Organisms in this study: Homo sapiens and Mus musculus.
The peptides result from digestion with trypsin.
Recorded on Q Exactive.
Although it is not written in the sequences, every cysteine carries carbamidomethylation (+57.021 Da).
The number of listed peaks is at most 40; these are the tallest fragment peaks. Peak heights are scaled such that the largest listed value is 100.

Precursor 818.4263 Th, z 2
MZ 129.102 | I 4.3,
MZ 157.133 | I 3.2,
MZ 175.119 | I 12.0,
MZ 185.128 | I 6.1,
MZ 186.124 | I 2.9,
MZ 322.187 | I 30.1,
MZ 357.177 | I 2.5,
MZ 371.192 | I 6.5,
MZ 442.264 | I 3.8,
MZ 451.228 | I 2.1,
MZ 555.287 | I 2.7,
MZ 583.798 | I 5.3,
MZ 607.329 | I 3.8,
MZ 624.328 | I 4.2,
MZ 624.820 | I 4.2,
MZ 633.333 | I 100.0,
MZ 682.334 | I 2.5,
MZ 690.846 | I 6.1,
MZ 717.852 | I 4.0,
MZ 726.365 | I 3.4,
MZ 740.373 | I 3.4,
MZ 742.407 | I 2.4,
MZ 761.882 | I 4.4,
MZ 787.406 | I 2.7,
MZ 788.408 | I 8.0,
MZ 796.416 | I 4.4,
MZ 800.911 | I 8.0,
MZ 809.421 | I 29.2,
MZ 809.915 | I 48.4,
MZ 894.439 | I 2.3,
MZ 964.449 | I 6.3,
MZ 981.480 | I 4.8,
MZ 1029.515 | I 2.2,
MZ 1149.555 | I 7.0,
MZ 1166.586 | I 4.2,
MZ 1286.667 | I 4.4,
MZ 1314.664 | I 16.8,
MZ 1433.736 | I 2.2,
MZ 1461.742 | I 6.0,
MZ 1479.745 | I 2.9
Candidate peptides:
  LAADVGKSGTEREFR (0.99)
PTMs: none | Elemental formula: C69H114N22O24 | Calculated monoisotopic mass: 1634.8376 Da | Error: +0.3 ppm | From protein: ADP/ATP translocase 3 (SLC25A6, P12236) | Position in protein: 141-155 | Organism: Homo sapiens
Peak labels: {"a2": 157.133, "y1": 175.119, "b2": 185.128, "int GK": 186.124, "y2": 322.187, "int AADV": 357.177, "b4": 371.192, "y3": 451.228, "y9++": 555.287, "y10++": 583.798, "y4": 607.329, "y11-H2O++": 624.328, "y11-NH3++": 624.820, "y11++": 633.333, "y12-NH3++": 682.334, "y12++": 690.846, "y13-NH3++": 717.852, "y13++": 726.365, "b8": 742.407, "y14++": 761.882, "p-H2O++": 809.421, "p-NH3++": 809.915, "y7": 894.439, "y8-NH3": 964.449, "y8": 981.480, "b11": 1029.515, "y10-NH3": 1149.555, "y10": 1166.586, "a13": 1286.667, "b13": 1314.664, "a14": 1433.736, "b14": 1461.742}